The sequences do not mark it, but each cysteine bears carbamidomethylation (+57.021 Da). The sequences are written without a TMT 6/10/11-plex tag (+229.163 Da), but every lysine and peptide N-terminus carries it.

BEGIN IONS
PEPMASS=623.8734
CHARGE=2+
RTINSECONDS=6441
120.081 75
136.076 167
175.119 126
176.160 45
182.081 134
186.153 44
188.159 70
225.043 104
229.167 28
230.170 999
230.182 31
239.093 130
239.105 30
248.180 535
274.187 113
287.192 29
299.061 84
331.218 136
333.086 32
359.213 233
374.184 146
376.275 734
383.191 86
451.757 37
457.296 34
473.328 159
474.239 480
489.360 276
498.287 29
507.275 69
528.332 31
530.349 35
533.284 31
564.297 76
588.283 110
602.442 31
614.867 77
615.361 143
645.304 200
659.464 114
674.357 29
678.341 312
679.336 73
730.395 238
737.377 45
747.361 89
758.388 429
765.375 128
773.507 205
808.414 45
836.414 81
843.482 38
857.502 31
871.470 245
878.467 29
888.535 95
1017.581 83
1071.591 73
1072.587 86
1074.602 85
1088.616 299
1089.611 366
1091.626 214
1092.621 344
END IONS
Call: EDNGIIK
Estimated confidence: 99%
Modifications: only the fixed ones
Elemental formula: C49[13C]8H97N11[15N]2O17
Monoisotopic mass: 1245.7334 Da
Precursor mass error: -1.0 ppm
Matched intensity: 49%
Backbone bonds with an ion: 6 of 6
Specificity: one end was not made by the enzyme
Stretches of unproven order: none
Assigned peaks: 376.275 (y1), 489.360 (y2), 602.442 (y3), 659.464 (y4), 773.507 (y5), 888.535 (y6), 359.213 (b1), 474.239 (b2), 588.283 (b3), 645.304 (b4), 758.388 (b5), 871.470 (b6), 331.218 (a1), 730.395 (a5), 843.482 (a6), 614.867 (p-H2O 2+), 615.361 (p-NH3 2+), 230.170 (whole tag)

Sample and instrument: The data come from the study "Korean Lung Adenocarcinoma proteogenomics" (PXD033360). In terms of species, the sample is from Homo sapiens. Conditions of this sample: material: lung tissue; clinical group: never-smoker lung adenocarcinoma without EGFR or ALK alteration; extract: tryptic peptides, high-pH reversed-phase fraction, global proteome; fraction: 2. The peptides result from digestion with trypsin. Which instrument and fragmentation? Q Exactive and HCD.